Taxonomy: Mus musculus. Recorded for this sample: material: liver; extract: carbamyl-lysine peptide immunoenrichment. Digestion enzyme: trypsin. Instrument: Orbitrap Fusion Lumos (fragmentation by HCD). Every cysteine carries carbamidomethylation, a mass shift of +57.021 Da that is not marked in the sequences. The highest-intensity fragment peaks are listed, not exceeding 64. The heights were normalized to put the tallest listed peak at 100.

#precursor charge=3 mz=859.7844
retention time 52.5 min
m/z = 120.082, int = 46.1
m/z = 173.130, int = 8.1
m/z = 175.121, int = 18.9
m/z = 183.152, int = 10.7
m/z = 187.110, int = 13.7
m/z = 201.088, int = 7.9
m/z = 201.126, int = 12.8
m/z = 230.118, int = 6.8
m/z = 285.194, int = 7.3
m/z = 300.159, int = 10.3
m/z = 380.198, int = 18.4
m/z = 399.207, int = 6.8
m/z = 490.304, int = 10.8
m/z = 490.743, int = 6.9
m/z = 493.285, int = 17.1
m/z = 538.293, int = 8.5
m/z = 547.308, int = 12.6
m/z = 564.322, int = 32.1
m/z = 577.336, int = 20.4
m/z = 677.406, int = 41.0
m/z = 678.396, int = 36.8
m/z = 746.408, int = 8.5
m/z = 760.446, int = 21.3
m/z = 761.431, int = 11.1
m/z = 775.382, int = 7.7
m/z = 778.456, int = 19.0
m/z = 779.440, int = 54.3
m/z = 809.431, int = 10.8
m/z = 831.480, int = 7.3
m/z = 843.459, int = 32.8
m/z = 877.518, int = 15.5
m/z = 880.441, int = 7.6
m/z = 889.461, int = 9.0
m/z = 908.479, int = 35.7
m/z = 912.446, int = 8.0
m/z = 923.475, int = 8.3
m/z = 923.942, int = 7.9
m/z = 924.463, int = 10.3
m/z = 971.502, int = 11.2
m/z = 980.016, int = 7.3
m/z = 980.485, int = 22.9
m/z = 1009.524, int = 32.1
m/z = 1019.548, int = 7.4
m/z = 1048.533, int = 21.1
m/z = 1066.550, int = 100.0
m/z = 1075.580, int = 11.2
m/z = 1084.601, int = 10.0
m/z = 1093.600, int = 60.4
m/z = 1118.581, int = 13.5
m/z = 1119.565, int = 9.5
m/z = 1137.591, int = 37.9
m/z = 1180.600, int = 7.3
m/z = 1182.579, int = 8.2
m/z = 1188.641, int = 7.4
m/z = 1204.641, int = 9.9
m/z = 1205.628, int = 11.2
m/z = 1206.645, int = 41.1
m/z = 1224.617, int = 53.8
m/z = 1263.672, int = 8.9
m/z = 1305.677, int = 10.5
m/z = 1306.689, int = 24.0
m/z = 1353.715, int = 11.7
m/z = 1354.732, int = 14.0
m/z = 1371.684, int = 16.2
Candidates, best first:
  LEHLAITVTDLFSAGTETTSTTLR 0.99
Formula: C112H185N29O40; Calculated mass: 2576.3334 Da; Intensity explained: 63%; Cleavages seen: 17 of 23; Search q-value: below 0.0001; Neutral mass: 2576.331 Da; Order not shown by the fragments: L1-H3, T9-D10, T21-L23
What each peak is:
m/z = 120.082, int = 46.1, annotation = immonium F
m/z = 173.130, int = 8.1, annotation = internal-TV-CO
m/z = 175.121, int = 18.9, annotation = y(1)
m/z = 183.152, int = 10.7, annotation = n/a
m/z = 187.110, int = 13.7, annotation = n/a
m/z = 201.088, int = 7.9, annotation = n/a
m/z = 201.126, int = 12.8, annotation = internal-TV
m/z = 230.118, int = 6.8, annotation = internal-AGT
m/z = 285.194, int = 7.3, annotation = n/a
m/z = 300.159, int = 10.3, annotation = n/a
m/z = 380.198, int = 18.4, annotation = b(3)
m/z = 399.207, int = 6.8, annotation = n/a
m/z = 490.304, int = 10.8, annotation = y(4)
m/z = 490.743, int = 6.9, annotation = n/a
m/z = 493.285, int = 17.1, annotation = b(4)
m/z = 538.293, int = 8.5, annotation = b(10)-H2O 2+
m/z = 547.308, int = 12.6, annotation = b(10) 2+
m/z = 564.322, int = 32.1, annotation = b(5)
m/z = 577.336, int = 20.4, annotation = y(5)
m/z = 677.406, int = 41.0, annotation = b(6)
m/z = 678.396, int = 36.8, annotation = n/a
m/z = 746.408, int = 8.5, annotation = n/a
m/z = 760.446, int = 21.3, annotation = b(7)-H2O
m/z = 761.431, int = 11.1, annotation = y(7)-H2O
m/z = 775.382, int = 7.7, annotation = n/a
m/z = 778.456, int = 19.0, annotation = b(7)
m/z = 779.440, int = 54.3, annotation = y(7)
m/z = 809.431, int = 10.8, annotation = n/a
m/z = 831.480, int = 7.3, annotation = n/a
m/z = 843.459, int = 32.8, annotation = n/a
m/z = 877.518, int = 15.5, annotation = b(8)
m/z = 880.441, int = 7.6, annotation = n/a
m/z = 889.461, int = 9.0, annotation = n/a
m/z = 908.479, int = 35.7, annotation = y(8)
m/z = 912.446, int = 8.0, annotation = n/a
m/z = 923.475, int = 8.3, annotation = n/a
m/z = 923.942, int = 7.9, annotation = n/a
m/z = 924.463, int = 10.3, annotation = n/a
m/z = 971.502, int = 11.2, annotation = n/a
m/z = 980.016, int = 7.3, annotation = n/a
m/z = 980.485, int = 22.9, annotation = n/a
m/z = 1009.524, int = 32.1, annotation = y(9)
m/z = 1019.548, int = 7.4, annotation = n/a
m/z = 1048.533, int = 21.1, annotation = y(10)-H2O
m/z = 1066.550, int = 100.0, annotation = y(10)
m/z = 1075.580, int = 11.2, annotation = b(10)-H2O
m/z = 1084.601, int = 10.0, annotation = n/a
m/z = 1093.600, int = 60.4, annotation = b(10)
m/z = 1118.581, int = 13.5, annotation = n/a
m/z = 1119.565, int = 9.5, annotation = y(11)-H2O
m/z = 1137.591, int = 37.9, annotation = y(11)
m/z = 1180.600, int = 7.3, annotation = n/a
m/z = 1182.579, int = 8.2, annotation = n/a
m/z = 1188.641, int = 7.4, annotation = n/a
m/z = 1204.641, int = 9.9, annotation = n/a
m/z = 1205.628, int = 11.2, annotation = n/a
m/z = 1206.645, int = 41.1, annotation = n/a
m/z = 1224.617, int = 53.8, annotation = y(12)
m/z = 1263.672, int = 8.9, annotation = n/a
m/z = 1305.677, int = 10.5, annotation = n/a
m/z = 1306.689, int = 24.0, annotation = n/a
m/z = 1353.715, int = 11.7, annotation = n/a
m/z = 1354.732, int = 14.0, annotation = n/a
m/z = 1371.684, int = 16.2, annotation = y(13)